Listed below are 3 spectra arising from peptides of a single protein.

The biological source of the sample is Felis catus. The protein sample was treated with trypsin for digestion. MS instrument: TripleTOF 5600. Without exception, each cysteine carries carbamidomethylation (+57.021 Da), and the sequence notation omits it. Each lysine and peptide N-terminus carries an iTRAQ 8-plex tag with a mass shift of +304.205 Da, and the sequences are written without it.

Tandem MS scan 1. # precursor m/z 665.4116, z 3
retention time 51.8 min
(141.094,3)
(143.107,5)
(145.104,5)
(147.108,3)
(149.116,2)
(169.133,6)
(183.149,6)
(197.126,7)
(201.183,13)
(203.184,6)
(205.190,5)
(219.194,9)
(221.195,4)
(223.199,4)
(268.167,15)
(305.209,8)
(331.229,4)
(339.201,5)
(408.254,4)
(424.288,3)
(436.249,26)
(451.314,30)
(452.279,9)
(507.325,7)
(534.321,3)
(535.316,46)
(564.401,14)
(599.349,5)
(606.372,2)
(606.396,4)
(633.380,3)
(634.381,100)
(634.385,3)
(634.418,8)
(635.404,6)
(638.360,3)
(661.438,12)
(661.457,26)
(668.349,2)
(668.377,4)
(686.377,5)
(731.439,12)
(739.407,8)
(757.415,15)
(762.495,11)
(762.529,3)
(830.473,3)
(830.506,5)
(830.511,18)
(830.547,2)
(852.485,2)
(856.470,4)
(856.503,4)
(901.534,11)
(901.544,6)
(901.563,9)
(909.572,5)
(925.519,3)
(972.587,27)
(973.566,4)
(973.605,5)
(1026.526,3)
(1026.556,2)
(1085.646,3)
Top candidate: MVVPVAALFTPLK
Chance of being right: 99%
Peak assignments:
(141.094,3) <unknown>
(143.107,5) <unknown>
(145.104,5) <unknown>
(147.108,3) <unknown>
(149.116,2) <unknown>
(169.133,6) <internal VP-CO>
(183.149,6) <unknown>
(197.126,7) <internal VP>
(201.183,13) <unknown>
(203.184,6) <unknown>
(205.190,5) <unknown>
(219.194,9) <unknown>
(221.195,4) <unknown>
(223.199,4) <unknown>
(268.167,15) <unknown>
(305.209,8) <whole tag>
(331.229,4) <y(3)++>
(339.201,5) <internal PVAA>
(408.254,4) <a(1)>
(424.288,3) <unknown>
(436.249,26) <b(1)>
(451.314,30) <y(1)>
(452.279,9) <unknown>
(507.325,7) <a(2)>
(534.321,3) <unknown>
(535.316,46) <b(2)>
(564.401,14) <y(2)>
(599.349,5) <internal PVAALF>
(606.372,2) <unknown>
(606.396,4) <a(3)>
(633.380,3) <unknown>
(634.381,100) <unknown>
(634.385,3) <b(3)>
(634.418,8) <unknown>
(635.404,6) <unknown>
(638.360,3) <unknown>
(661.438,12) <unknown>
(661.457,26) <y(3)>
(668.349,2) <unknown>
(668.377,4) <unknown>
(686.377,5) <unknown>
(731.439,12) <b(4)>
(739.407,8) <unknown>
(757.415,15) <unknown>
(762.495,11) <y(4)>
(762.529,3) <unknown>
(830.473,3) <unknown>
(830.506,5) <unknown>
(830.511,18) <b(5)>
(830.547,2) <unknown>
(852.485,2) <unknown>
(856.470,4) <unknown>
(856.503,4) <unknown>
(901.534,11) <unknown>
(901.544,6) <b(6)>
(901.563,9) <unknown>
(909.572,5) <y(5)>
(925.519,3) <unknown>
(972.587,27) <b(7)>
(973.566,4) <unknown>
(973.605,5) <unknown>
(1026.526,3) <unknown>
(1026.556,2) <unknown>
(1085.646,3) <unknown>

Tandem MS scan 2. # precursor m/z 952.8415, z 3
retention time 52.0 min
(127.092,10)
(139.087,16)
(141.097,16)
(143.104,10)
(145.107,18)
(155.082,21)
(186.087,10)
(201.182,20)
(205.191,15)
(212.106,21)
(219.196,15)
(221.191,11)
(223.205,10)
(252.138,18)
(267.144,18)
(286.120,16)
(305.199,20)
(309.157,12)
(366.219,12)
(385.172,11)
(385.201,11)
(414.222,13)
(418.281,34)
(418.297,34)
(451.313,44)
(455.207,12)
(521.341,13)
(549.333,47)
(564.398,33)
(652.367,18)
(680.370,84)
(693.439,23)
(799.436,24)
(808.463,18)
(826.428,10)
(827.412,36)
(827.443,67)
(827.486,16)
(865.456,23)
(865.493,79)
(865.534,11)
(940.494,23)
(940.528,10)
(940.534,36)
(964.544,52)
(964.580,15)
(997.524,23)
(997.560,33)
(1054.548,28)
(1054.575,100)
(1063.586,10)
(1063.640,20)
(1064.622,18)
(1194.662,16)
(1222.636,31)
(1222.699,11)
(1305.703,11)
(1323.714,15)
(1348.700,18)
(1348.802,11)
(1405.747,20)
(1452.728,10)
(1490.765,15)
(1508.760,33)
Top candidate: IMMFIGGPATQGPGMVVGDELK
Chance of being right: 99%
Peak assignments:
(127.092,10) <unknown>
(139.087,16) <unknown>
(141.097,16) <unknown>
(143.104,10) <unknown>
(145.107,18) <unknown>
(155.082,21) <internal GP>
(186.087,10) <internal QG>
(201.182,20) <unknown>
(205.191,15) <unknown>
(212.106,21) <unknown>
(219.196,15) <unknown>
(221.191,11) <unknown>
(223.205,10) <unknown>
(252.138,18) <unknown>
(267.144,18) <unknown>
(286.120,16) <internal PGM>
(305.199,20) <unknown>
(309.157,12) <unknown>
(366.219,12) <unknown>
(385.172,11) <unknown>
(385.201,11) <unknown>
(414.222,13) <unknown>
(418.281,34) <unknown>
(418.297,34) <b(1)>
(451.313,44) <y(1)>
(455.207,12) <unknown>
(521.341,13) <a(2)>
(549.333,47) <b(2)>
(564.398,33) <y(2)>
(652.367,18) <a(3)>
(680.370,84) <b(3)>
(693.439,23) <y(3)>
(799.436,24) <unknown>
(808.463,18) <y(4)>
(826.428,10) <unknown>
(827.412,36) <unknown>
(827.443,67) <b(4)>
(827.486,16) <unknown>
(865.456,23) <unknown>
(865.493,79) <y(5)>
(865.534,11) <unknown>
(940.494,23) <unknown>
(940.528,10) <b(5)>
(940.534,36) <unknown>
(964.544,52) <y(6)>
(964.580,15) <unknown>
(997.524,23) <unknown>
(997.560,33) <b(6)>
(1054.548,28) <unknown>
(1054.575,100) <b(7)>
(1063.586,10) <unknown>
(1063.640,20) <y(7)>
(1064.622,18) <unknown>
(1194.662,16) <y(8)>
(1222.636,31) <b(9)>
(1222.699,11) <unknown>
(1305.703,11) <b(10)-H2O>
(1323.714,15) <b(10)>
(1348.700,18) <unknown>
(1348.802,11) <unknown>
(1405.747,20) <y(11)>
(1452.728,10) <unknown>
(1490.765,15) <b(12)-H2O>
(1508.760,33) <b(12)>

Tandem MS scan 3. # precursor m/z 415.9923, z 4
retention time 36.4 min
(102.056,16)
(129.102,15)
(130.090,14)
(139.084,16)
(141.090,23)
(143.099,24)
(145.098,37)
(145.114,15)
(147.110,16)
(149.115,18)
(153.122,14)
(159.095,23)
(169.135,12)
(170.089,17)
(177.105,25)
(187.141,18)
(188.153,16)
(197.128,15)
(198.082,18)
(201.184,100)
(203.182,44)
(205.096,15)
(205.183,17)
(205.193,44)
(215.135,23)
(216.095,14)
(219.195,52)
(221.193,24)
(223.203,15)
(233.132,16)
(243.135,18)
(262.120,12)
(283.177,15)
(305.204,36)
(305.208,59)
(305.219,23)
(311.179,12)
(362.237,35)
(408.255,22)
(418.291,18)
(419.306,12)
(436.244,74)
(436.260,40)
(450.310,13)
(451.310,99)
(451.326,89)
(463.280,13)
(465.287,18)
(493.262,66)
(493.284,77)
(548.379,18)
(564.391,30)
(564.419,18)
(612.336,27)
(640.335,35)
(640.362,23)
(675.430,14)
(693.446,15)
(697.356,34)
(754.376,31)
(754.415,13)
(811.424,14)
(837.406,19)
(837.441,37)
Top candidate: MGFGGTLEIK
Chance of being right: 99%
Peak assignments:
(102.056,16) <immonium E>
(129.102,15) <unknown>
(130.090,14) <unknown>
(139.084,16) <unknown>
(141.090,23) <unknown>
(143.099,24) <unknown>
(145.098,37) <unknown>
(145.114,15) <unknown>
(147.110,16) <unknown>
(149.115,18) <unknown>
(153.122,14) <unknown>
(159.095,23) <unknown>
(169.135,12) <unknown>
(170.089,17) <unknown>
(177.105,25) <unknown>
(187.141,18) <unknown>
(188.153,16) <unknown>
(197.128,15) <unknown>
(198.082,18) <unknown>
(201.184,100) <unknown>
(203.182,44) <unknown>
(205.096,15) <unknown>
(205.183,17) <unknown>
(205.193,44) <unknown>
(215.135,23) <unknown>
(216.095,14) <internal GGT>
(219.195,52) <unknown>
(221.193,24) <unknown>
(223.203,15) <unknown>
(233.132,16) <unknown>
(243.135,18) <unknown>
(262.120,12) <unknown>
(283.177,15) <unknown>
(305.204,36) <unknown>
(305.208,59) <unknown>
(305.219,23) <unknown>
(311.179,12) <unknown>
(362.237,35) <unknown>
(408.255,22) <a(1)>
(418.291,18) <unknown>
(419.306,12) <unknown>
(436.244,74) <unknown>
(436.260,40) <b(1)>
(450.310,13) <unknown>
(451.310,99) <unknown>
(451.326,89) <y(1)>
(463.280,13) <unknown>
(465.287,18) <a(2)>
(493.262,66) <unknown>
(493.284,77) <b(2)>
(548.379,18) <unknown>
(564.391,30) <y(2)>
(564.419,18) <unknown>
(612.336,27) <a(3)>
(640.335,35) <b(3)>
(640.362,23) <unknown>
(675.430,14) <y(3)-H2O>
(693.446,15) <y(3)>
(697.356,34) <b(4)>
(754.376,31) <b(5)>
(754.415,13) <unknown>
(811.424,14) <unknown>
(837.406,19) <b(6)-H2O>
(837.441,37) <unknown>

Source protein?
Protein transport protein SEC23 (SEC23A, A0ABI7X7P2).

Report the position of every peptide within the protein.
MVVPVAALFTPLK (34-46), IMMFIGGPATQGPGMVVGDELK (286-307), MGFGGTLEIK (400-409).

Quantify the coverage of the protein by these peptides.
45 of 824 residues, which is 5%.